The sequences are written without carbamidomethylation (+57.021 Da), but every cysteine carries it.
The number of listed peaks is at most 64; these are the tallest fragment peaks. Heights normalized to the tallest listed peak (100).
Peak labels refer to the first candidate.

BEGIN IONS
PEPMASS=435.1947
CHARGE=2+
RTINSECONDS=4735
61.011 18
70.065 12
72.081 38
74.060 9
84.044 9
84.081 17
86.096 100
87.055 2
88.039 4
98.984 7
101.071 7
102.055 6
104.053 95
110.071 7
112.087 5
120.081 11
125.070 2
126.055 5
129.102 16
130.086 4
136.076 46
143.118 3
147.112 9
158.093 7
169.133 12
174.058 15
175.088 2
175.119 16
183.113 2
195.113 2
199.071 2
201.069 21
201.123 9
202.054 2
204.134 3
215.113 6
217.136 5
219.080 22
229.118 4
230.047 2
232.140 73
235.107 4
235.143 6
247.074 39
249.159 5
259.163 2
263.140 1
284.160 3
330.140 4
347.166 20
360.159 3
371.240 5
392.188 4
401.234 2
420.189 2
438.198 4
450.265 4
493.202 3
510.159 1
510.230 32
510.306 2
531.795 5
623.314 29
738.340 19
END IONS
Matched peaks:
175.12 → y1
232.14 → y2
347.17 → y3
510.23 → y4
623.31 → y5
738.34 → y6
247.07 → b2
360.16 → b3
158.09 → y1-NH3
215.11 → y2-NH3
330.14 → y3-NH3
493.20 → y4-NH3
219.08 → a2
201.12 → internal DL-CO
229.12 → internal DL
86.10 → imm(L/I)
88.04 → imm(D)
104.05 → imm(M)
112.09 → imm(R-NH3)
136.08 → imm(Y)
Matches:
* MDLYDGR, almost certain
Formula: C36H56N10O13S | Matched intensity: 64% | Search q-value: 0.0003 | Protein: Bifunctional DNA-directed RNA polymerase subunit beta-beta' (rpoBC, O25806) | Protein's organism: Helicobacter pylori | Observed mass: 868.375 Da

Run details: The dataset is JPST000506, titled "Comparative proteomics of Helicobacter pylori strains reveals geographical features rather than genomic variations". Experimental condition: organism: Helicobacter pylori. Proteins were cut into peptides with trypsin.